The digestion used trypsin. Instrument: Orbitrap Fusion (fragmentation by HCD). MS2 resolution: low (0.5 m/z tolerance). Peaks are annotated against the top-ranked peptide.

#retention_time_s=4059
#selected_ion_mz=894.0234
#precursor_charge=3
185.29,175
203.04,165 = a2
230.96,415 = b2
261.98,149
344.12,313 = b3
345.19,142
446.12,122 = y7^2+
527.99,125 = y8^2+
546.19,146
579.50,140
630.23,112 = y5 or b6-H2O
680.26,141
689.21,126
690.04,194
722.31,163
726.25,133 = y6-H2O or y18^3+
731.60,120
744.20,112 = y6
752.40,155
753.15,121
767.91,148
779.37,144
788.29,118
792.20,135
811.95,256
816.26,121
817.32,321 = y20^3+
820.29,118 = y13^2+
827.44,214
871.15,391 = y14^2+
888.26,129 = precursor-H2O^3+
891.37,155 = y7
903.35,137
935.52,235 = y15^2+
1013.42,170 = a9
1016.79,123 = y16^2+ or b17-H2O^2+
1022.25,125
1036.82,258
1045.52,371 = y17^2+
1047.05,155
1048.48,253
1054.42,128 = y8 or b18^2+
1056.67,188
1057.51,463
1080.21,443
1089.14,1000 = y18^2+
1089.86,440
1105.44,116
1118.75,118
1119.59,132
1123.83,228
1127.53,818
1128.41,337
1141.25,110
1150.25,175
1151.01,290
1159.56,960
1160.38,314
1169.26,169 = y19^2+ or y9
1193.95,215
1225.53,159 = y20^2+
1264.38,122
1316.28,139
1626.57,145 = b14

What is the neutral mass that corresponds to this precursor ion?
M = (m/z − 1.00728) × 3 = 2679.048 Da.

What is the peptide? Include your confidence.
DDIC(cam)SGYETHGEFDYFNGNHM(ox)R 0.99

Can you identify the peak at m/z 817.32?
At m/z 817.32 the ion is y20^3+, which denotes the last 20 residues (ICSGYETHGEFDYFNGNHMR), charge 3+.

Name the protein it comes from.
Uncharacterized protein (HMPREF0389_00225, D6GRL9), residues 130 to 151.